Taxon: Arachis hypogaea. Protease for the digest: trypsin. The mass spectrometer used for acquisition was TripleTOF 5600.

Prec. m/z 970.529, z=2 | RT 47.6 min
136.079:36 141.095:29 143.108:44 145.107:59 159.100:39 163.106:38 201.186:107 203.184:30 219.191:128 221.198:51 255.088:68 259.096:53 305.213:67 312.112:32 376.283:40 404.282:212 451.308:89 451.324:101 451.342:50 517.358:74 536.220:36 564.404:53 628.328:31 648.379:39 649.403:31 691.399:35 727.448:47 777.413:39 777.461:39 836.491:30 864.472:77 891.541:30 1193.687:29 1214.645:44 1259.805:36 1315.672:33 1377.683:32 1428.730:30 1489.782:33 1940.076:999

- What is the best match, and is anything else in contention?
  [iTRAQ8plex]-VLMESWYYLK[iTRAQ8plex] (99%)

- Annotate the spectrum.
  - intact tag, 305.21
- a1, 376.28
- b1, 404.28
- y1, 451.32
- b2, 517.36
- y2, 564.40
- y3, 727.45
- b4, 777.46
- a5, 836.49
- b5, 864.47
- b9, 1489.78
- prec, 1940.08

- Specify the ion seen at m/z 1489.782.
  The ion observed at m/z 1489.782 is b9. It represents the first 9 residues (VLMESWYYL), charge 1+.

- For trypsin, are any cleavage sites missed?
  Zero missed sites.

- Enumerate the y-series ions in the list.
  y1, y2 and y3.

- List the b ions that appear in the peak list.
  b1, b2, b4, b5 and b9.